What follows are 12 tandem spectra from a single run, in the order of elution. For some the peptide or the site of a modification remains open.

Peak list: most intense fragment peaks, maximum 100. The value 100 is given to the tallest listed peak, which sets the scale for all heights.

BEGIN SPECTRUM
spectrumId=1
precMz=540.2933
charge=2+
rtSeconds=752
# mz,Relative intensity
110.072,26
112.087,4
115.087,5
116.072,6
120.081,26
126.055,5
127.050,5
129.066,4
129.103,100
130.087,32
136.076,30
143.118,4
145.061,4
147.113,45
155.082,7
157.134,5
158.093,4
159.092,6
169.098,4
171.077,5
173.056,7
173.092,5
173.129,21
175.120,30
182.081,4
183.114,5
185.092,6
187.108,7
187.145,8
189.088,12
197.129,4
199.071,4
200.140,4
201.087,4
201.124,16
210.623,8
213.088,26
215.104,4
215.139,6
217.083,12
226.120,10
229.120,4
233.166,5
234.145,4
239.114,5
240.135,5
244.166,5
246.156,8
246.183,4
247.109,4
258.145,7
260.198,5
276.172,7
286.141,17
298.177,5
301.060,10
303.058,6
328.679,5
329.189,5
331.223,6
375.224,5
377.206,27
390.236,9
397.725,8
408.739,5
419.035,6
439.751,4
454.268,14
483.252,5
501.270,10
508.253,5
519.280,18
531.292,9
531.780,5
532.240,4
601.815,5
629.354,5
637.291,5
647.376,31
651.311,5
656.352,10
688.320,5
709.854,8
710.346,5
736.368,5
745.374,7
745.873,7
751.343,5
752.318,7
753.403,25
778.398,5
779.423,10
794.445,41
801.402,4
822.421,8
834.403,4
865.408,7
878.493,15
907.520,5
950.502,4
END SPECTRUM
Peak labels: {"y1 +K": 147.113, "y2 +V": 246.183, "y4 +GS": 390.236, "y5 +E": 519.280, "y6 +K": 647.376, "y7 +F": 794.445, "y7++": 397.725, "y8++ +I": 454.268, "b2 +GD": 173.056, "b3 +I": 286.141, "b8": 834.403, "y1-H2O": 129.103, "y1-NH3": 130.087, "y5-H2O": 501.270, "a2": 145.061, "a3": 258.145, "parent-H2O++": 531.292, "parent-NH3++": 531.780, "immonium F": 120.081}
Top candidate: GDIFKEGSVK (confidence 99%)
Monoisotopic mass: 1078.5659 Da; Precursor error: +5.7 ppm; Protein: CD2-associated protein (CD2AP, Q9Y5K6); Location: 217-226; Residues the ladder does not order: G1-D2, G7-S8

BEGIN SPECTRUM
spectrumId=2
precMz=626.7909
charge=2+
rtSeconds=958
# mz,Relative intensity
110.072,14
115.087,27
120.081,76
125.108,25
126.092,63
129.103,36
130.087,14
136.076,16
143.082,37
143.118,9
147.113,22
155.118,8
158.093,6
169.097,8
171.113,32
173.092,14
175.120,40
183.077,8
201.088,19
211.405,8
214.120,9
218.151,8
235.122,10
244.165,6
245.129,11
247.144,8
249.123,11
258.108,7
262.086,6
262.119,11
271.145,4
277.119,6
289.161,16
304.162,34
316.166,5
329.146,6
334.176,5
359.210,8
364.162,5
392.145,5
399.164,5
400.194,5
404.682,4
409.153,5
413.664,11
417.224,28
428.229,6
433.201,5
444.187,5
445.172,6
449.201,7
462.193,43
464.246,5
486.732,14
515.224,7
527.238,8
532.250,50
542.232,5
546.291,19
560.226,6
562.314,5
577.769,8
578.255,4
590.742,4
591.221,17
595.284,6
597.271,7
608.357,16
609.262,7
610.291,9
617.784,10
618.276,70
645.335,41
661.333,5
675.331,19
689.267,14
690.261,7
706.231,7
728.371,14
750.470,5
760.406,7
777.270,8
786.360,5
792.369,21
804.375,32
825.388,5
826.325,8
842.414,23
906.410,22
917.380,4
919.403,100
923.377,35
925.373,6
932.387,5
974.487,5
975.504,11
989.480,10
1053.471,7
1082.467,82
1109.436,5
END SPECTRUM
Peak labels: {"y1 +R": 175.120, "y2 +E": 304.162, "y3 +E": 433.201, "y4 +L": 546.291, "y5 +E": 675.331, "y6 +E": 804.375, "y7 +D": 919.403, "y8 +Y": 1082.467, "b1 +(ac)-K": 171.113, "b2 +Y": 334.176, "b3 +D": 449.201, "y1-NH3": 158.093, "y6-H2O": 786.360, "b2-H2O": 316.166, "b5-NH3": 690.261, "b7-NH3": 932.387, "a1": 143.118, "parent-H2O++": 617.784, "parent-NH3++": 618.276, "immonium Y": 136.076}
Top candidate: (ac)-KYDEELEER (confidence 90%)
Monoisotopic mass: 1251.5619 Da; Precursor error: +4.3 ppm; Protein: Transgelin (TAGLN, Q01995); Location: 21-29; Residues the ladder does not order: none

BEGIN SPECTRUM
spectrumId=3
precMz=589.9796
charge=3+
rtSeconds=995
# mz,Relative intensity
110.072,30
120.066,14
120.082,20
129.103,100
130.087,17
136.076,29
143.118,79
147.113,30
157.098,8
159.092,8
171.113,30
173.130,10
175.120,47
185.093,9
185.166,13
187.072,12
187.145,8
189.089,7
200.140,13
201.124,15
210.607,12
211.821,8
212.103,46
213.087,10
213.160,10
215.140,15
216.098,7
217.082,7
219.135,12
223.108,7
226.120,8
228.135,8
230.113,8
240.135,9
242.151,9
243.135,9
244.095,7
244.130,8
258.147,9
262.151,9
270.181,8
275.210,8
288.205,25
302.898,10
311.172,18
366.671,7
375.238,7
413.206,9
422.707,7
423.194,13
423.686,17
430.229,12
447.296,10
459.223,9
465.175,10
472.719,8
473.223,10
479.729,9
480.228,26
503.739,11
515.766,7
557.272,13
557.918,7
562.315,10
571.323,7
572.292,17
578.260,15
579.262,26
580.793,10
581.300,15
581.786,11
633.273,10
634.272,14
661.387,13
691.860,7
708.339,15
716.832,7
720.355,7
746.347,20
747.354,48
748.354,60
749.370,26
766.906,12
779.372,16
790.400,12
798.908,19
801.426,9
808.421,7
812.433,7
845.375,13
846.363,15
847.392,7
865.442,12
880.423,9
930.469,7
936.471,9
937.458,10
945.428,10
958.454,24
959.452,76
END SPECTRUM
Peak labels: {"y1 +K": 147.113, "y2 +K": 275.210, "y4 +TA": 447.296, "y5 +D": 562.315, "y6 +V": 661.387, "y7 +M(ox)": 808.421, "y8 +G": 865.442, "y12++": 691.860, "y13++ +D": 749.370, "y14++ +V": 798.908, "b2 +GL": 171.113, "b3 +V": 270.181, "y1-H2O": 129.103, "y1-NH3": 130.087, "y7-H2O": 790.400, "y14-CH4SO++": 766.906, "a2": 143.118, "immonium F": 120.082}
Top candidate: GLVDKFNQGM(ox)VDTAKK at M+1 (confidence 99%)
Monoisotopic mass: 1765.9033 Da; Protein: Protein disulfide isomerase CRELD2 (CRELD2, Q6UXH1); Location: 36-51; Residues the ladder does not order: G1-L2, K5-Q8, T13-A14

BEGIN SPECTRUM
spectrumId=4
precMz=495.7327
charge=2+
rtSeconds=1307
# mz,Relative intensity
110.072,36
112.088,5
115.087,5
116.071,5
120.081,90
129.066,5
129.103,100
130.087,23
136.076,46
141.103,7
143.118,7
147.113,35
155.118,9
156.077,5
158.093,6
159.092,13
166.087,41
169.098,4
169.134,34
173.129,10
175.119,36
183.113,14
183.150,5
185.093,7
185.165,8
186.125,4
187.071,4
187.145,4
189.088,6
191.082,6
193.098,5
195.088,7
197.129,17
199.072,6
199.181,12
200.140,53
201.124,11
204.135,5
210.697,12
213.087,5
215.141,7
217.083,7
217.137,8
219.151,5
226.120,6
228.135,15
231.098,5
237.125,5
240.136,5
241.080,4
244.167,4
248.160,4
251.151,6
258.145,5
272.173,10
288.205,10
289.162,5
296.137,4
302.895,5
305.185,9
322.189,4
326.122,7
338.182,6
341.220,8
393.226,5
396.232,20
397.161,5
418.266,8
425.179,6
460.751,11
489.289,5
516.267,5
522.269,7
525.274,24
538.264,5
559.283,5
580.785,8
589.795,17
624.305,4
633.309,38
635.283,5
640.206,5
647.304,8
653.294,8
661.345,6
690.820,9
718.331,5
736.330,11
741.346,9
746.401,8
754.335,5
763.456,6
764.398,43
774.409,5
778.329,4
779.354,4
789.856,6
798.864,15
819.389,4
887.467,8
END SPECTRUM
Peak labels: {"y1 +F": 166.087, "y2 +A": 237.125, "b2 +GH": 195.088, "b3 +T": 296.137, "b4 +E": 425.179, "b5 +I": 538.264, "b6 +D": 653.294, "b7 +T": 754.335, "b6-H2O": 635.283, "b7-H2O": 736.330, "immonium H": 110.072, "immonium F": 120.081}
Top candidate: GHTEIDTAF (confidence 80%); or GHTELDTAF (confidence 5%); or another sequence or form (confidence 15%)

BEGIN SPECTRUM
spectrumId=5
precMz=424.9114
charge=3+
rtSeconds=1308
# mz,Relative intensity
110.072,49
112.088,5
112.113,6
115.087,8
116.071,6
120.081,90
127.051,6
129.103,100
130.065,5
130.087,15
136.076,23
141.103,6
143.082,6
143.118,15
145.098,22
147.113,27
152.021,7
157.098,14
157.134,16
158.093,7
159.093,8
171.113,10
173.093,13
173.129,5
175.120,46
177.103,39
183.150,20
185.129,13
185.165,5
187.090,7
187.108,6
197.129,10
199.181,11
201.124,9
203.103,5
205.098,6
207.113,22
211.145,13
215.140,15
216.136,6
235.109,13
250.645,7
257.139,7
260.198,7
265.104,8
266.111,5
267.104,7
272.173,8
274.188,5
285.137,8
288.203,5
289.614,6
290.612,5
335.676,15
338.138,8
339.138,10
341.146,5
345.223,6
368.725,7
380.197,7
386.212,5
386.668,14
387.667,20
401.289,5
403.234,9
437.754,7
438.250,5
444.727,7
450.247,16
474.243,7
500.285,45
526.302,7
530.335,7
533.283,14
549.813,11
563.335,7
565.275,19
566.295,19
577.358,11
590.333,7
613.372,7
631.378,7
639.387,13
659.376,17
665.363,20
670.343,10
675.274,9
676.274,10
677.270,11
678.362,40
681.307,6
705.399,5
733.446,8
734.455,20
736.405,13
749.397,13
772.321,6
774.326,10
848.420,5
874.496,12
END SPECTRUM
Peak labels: {"y1 +R": 175.120, "y2 +I": 288.203, "y3 +L": 401.289, "y4 +E": 530.335, "y5 +E": 659.376, "y7 +SK": 874.496, "y7++": 437.754, "b2 +GV": 157.098, "b10++": 549.813, "y1-NH3": 158.093, "a2": 129.103, "immonium R-NH3": 112.088}
Top candidate: GVELSKEELIR (confidence 90%)
Monoisotopic mass: 1271.7085 Da; Precursor error: +3.0 ppm; Protein: Signal recognition particle receptor subunit alpha (SRPRA, P08240); Location: 201-211; Residues the ladder does not order: G1-V2, E3-L4, S5-K6

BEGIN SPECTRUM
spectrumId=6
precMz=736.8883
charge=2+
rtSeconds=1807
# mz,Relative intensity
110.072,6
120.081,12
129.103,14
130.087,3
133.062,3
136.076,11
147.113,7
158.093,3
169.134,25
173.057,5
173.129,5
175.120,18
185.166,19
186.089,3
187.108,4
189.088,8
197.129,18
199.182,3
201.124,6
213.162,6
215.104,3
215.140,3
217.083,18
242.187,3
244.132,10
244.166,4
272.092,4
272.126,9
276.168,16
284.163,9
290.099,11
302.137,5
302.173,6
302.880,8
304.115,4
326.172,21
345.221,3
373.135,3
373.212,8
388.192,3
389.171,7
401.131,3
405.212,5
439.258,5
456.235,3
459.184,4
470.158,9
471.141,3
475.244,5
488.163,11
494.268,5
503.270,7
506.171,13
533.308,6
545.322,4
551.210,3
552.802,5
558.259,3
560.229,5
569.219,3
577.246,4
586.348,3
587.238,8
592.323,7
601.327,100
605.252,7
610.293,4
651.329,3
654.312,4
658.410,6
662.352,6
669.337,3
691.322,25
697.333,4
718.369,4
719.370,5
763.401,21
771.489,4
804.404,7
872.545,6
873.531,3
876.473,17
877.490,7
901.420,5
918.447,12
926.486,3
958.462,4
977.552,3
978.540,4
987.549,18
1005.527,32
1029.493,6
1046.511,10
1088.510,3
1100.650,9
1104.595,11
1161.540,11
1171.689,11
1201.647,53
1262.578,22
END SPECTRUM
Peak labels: {"y1 +R": 175.120, "y2 +T": 276.168, "y3 +E": 405.212, "y4 +K": 533.308, "y5 +E": 662.352, "y6 +T": 763.401, "y8 +EI": 1005.527, "y8++": 503.270, "y9 +V": 1104.595, "y9++": 552.802, "y10 +P": 1201.647, "y10++": 601.327, "b2 +DG": 173.057, "b3 +V": 272.126, "y1-NH3": 158.093, "y10-H2O++": 592.323, "a3": 244.132, "internal PVE": 326.172, "internal PVEI": 439.258}
Top candidate: DGVPVEITEKETR (confidence 99%)
Monoisotopic mass: 1471.7518 Da; Precursor error: +6.9 ppm; Protein: Periostin (POSTN, Q15063); Location: 738-750; Residues the ladder does not order: D1-G2, E6-I7

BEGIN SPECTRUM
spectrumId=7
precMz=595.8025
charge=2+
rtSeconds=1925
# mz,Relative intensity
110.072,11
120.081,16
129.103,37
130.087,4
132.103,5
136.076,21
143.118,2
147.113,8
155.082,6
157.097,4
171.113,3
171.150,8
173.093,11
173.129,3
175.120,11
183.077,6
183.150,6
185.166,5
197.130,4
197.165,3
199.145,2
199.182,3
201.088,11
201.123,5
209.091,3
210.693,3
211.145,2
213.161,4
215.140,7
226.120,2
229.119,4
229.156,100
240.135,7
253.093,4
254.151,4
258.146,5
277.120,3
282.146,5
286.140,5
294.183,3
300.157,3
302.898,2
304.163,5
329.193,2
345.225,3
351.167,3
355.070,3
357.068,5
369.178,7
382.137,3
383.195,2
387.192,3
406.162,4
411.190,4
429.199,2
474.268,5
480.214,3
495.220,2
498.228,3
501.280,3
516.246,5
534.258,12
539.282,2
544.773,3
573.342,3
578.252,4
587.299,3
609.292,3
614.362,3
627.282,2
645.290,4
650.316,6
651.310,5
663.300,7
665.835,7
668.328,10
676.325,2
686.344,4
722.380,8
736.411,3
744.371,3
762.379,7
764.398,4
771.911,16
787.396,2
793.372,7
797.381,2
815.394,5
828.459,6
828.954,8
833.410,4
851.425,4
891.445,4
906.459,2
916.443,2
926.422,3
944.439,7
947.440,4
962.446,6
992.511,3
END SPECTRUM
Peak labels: {"y1 +L": 132.103, "y2 +P": 229.156, "y7": 891.445, "b2 +EA": 201.088, "b3 +V": 300.157, "b4 +E": 429.199, "b6 +KE": 686.344, "b7 +F": 833.410, "b8 +E": 962.446, "y2-H2O": 211.145, "b2-H2O": 183.077, "b3-H2O": 282.146, "b4-H2O": 411.190, "b5-H2O": 539.282, "b6-H2O": 668.328, "b7-H2O": 815.394, "b8-H2O": 944.439, "a2": 173.093, "internal EKE-H2O": 369.178, "internal EKE": 387.192, "internal EFE": 406.162, "internal EKEF": 534.258, "immonium F": 120.081}
Top candidate: EAVEKEFEPL (confidence 99%)
Monoisotopic mass: 1189.5867 Da; Precursor error: +3.2 ppm; Residues the ladder does not order: E1-A2, K5-E6

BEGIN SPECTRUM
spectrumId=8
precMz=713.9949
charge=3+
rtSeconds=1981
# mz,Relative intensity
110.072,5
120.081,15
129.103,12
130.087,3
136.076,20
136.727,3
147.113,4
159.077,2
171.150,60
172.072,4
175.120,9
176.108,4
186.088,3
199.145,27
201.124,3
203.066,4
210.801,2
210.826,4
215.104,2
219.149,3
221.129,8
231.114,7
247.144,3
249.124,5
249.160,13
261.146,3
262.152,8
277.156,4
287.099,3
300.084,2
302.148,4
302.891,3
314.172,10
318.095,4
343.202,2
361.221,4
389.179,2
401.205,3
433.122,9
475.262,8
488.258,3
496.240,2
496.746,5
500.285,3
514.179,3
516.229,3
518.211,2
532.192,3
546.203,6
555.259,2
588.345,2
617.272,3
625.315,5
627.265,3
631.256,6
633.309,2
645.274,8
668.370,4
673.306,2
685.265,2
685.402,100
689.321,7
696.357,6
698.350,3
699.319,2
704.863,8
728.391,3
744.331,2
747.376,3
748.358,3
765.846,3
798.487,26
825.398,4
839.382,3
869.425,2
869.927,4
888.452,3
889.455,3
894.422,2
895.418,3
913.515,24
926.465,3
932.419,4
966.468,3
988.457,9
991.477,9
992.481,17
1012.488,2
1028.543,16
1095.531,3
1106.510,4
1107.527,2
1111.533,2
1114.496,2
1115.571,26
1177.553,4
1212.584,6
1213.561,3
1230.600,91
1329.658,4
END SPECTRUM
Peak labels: {"y1 +R": 175.120, "y4 +QQG": 488.258, "y5 +H": 625.315, "y6 +A": 696.357, "y7 +E": 825.398, "y8 +Y": 988.457, "y13++": 765.846, "y14++ +F": 839.382, "y16++ +GE": 932.419, "b2 +YL": 277.156, "y10-NH3": 1212.584, "a2": 249.160, "immonium H": 110.072, "immonium F": 120.081, "immonium Y": 136.076}
Top candidate: YLGEFGEDQIYEAHQQGR (confidence 90%)
Monoisotopic mass: 2138.9657 Da; Precursor error: -1.3 ppm; Protein: Marginal zone B- and B1-cell-specific protein (MZB1, Q8WU39); Location: 146-163; Residues the ladder does not order: Y1-L2, G3-E4, G6-I10, Q15-G17

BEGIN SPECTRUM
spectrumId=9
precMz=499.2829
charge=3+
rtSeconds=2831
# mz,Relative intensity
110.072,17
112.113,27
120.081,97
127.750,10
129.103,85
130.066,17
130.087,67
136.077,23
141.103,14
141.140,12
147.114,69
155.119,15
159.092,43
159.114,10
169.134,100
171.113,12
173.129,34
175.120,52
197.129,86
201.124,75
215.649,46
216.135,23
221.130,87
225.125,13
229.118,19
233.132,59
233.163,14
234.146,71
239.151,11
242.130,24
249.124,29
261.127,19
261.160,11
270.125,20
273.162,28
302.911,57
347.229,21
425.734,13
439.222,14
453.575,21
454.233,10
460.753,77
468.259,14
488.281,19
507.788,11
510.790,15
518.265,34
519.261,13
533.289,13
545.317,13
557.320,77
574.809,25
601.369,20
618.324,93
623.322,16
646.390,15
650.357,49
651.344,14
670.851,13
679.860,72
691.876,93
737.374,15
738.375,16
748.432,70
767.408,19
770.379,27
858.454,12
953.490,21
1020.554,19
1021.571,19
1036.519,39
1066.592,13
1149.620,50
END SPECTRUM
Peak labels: {"y1 +K": 147.114, "y2 +S": 234.146, "y3 +L": 347.229, "y5 +GE": 533.289, "y8 +PDL": 858.454, "y9++ +R": 507.788, "y10++ +V": 557.320, "y11++ +W": 650.357, "b2 +(+26)-LG": 197.129, "b7++": 425.734, "b9 +LG": 1020.554, "b9++": 510.790, "b10 +E": 1149.620, "y1-H2O": 129.103, "y1-NH3": 130.087, "y2-H2O": 216.135, "a1": 112.113, "a2": 169.134, "internal VRPD": 468.259, "immonium W": 159.092}
Top candidate: (+26)-LGWVRPDLGELSK (confidence 45%); or another sequence or form (confidence 55%)

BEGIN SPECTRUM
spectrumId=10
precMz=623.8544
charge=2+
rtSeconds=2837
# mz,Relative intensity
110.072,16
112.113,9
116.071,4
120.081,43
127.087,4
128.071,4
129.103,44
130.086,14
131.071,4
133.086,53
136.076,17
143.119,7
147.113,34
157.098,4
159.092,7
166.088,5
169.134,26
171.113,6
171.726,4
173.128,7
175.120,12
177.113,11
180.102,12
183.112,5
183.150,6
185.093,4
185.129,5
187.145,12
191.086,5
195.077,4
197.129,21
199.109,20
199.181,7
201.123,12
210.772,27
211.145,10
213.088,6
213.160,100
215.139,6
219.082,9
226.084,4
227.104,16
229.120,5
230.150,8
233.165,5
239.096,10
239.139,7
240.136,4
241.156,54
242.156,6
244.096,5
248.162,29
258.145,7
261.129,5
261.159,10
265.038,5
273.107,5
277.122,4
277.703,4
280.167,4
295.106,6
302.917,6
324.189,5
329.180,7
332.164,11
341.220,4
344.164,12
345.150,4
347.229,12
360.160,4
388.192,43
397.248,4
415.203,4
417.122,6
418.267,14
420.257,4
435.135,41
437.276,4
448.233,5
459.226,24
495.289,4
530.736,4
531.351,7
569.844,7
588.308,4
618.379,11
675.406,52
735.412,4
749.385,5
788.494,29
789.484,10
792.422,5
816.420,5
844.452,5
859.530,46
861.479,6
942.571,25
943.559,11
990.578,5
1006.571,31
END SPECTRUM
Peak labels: {"y1 +K": 147.113, "y2 +T": 248.162, "y3 +V": 347.229, "y4 +A": 418.267, "y5 +L": 531.351, "y6 +S": 618.379, "y7 +G": 675.406, "y8 +L": 788.494, "y9 +A": 859.530, "y10 +M(ox)": 1006.571, "b1 +(+26)-T": 128.071, "b2 +L": 241.156, "b3 +M(ox)": 388.192, "b4 +A": 459.226, "y1-H2O": 129.103, "y1-NH3": 130.086, "y2-H2O": 230.150, "y10-CH4SO": 942.571, "a2": 213.160, "internal LGS-H2O": 240.136, "internal LGS": 258.145, "internal ALGS": 329.180, "internal LM(ox)A": 332.164}
Top candidate: (+26)-TLM(ox)ALGSLAVTK (confidence 90%)
Monoisotopic mass: 1245.7003 Da; Precursor error: -4.8 ppm; Protein: Transgelin (TAGLN, Q01995); Location: 129-140; Residues the ladder does not order: none

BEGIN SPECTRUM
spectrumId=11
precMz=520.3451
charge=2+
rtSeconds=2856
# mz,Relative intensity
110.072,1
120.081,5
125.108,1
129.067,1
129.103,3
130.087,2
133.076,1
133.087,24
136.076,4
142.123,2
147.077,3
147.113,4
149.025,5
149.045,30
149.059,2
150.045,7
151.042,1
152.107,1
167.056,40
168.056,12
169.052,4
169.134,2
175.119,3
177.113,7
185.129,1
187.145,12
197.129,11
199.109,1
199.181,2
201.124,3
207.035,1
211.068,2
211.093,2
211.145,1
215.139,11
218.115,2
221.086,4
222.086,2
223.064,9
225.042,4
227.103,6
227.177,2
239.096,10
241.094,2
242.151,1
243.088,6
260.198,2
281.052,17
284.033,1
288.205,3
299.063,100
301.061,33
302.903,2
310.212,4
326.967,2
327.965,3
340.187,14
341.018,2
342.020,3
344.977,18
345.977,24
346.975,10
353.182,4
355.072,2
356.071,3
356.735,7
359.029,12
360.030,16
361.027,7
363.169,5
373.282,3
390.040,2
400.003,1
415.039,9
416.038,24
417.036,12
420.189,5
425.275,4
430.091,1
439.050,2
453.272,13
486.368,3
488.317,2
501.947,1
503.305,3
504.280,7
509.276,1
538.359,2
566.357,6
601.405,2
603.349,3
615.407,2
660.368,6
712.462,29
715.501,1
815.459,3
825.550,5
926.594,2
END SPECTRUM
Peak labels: {"y1 +K": 147.113, "y2 +I": 260.198, "y3 +I": 373.282, "y4 +I": 486.368, "y5 +E": 615.407, "y6 +P": 712.462, "y6++": 356.735, "y7 +I": 825.550, "y8 +T": 926.594, "b2 +LT": 215.139, "b4 +IP": 425.275, "y1-H2O": 129.103, "y1-NH3": 130.087, "b2-H2O": 197.129, "b3-H2O": 310.212, "a2": 187.145}
Top candidate: LTIPEIIIK (confidence 90%)
Monoisotopic mass: 1038.6689 Da; Precursor error: +6.5 ppm; Protein: Coagulation factor XIII A chain (F13A1, P00488); Location: 628-636; Residues the ladder does not order: none

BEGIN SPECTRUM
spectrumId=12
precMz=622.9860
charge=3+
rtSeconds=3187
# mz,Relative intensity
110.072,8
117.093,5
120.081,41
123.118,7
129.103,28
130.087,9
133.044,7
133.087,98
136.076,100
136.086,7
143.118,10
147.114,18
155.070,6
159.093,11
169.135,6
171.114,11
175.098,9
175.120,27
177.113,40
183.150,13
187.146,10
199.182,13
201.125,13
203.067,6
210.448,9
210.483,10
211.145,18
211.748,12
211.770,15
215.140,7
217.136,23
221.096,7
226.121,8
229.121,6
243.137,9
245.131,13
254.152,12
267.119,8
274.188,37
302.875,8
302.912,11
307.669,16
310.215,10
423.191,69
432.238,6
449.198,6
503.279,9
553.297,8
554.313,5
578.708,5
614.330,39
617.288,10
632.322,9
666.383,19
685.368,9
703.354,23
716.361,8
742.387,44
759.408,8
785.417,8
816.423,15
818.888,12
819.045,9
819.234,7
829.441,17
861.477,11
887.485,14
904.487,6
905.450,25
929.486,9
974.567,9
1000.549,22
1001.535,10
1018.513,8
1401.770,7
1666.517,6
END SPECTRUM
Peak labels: {"y1 +R": 175.120, "y2 +V": 274.188, "y5 +PQD": 614.330, "y5++": 307.669, "y6 +A": 685.368, "y7 +G": 742.387, "y8 +Y": 905.450, "b5": 553.297, "b6 +L": 666.383, "b7 +Y": 829.441, "internal GAP": 226.121, "internal PLV": 310.215, "immonium Y": 136.076}
Top candidate: QDPLVLYMYGAPQDVR at M+2 (confidence 98%)
Monoisotopic mass: 1863.9189 Da; Protein: FYVE, RhoGEF and PH domain-containing protein 4 (FGD4, Q96M96); Location: 669-684; Residues the ladder does not order: Q1-V5, P12-D14

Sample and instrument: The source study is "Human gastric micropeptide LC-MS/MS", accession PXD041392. Taxon: Homo sapiens. Protein cleavage by trypsin. The spectra come from Orbitrap Fusion Lumos, and fragmentation was by HCD.